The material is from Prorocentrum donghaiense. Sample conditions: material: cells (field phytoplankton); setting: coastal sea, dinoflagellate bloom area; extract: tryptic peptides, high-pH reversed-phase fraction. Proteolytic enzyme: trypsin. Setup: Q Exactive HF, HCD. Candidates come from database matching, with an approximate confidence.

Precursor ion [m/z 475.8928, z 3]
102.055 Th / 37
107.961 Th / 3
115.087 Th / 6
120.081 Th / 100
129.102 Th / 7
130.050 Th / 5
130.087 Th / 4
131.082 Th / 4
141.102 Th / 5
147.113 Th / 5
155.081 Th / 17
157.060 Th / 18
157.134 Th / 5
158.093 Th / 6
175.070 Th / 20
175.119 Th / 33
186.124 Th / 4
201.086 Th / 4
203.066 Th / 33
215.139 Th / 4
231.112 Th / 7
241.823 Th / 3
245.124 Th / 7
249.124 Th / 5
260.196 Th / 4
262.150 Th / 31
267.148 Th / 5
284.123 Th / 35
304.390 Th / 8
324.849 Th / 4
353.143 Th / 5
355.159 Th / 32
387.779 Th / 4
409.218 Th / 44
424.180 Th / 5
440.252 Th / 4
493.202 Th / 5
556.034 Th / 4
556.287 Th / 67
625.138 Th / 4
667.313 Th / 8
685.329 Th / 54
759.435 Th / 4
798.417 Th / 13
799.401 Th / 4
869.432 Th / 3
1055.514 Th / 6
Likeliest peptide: SDAPGEALEFFSR
Probability correct: 0.99
Close rivals: none
Chemical formula: C63H92N16O22; Calculated monoisotopic mass: 1424.6572 Da; Mass error: -0.4 ppm; Matched intensity: 80%; Bonds covered: 8 of 12; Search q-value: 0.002; Observed mass: 1424.657 Da
Ions assigned:
- E immonium, 102.06
- F immonium, 120.08
- PG internal, 155.08
- y1-NH3, 158.09
- a2, 175.07
- y1, 175.12
- EA internal, 201.09
- b2, 203.07
- y2-NH3, 245.12
- y2, 262.15
- DAP internal, 284.12
- b4-H2O, 353.14
- APGE internal, 355.16
- y3, 409.22
- y4, 556.29
- y5-H2O, 667.31
- y5, 685.33
- y6, 798.42
- y9, 1055.51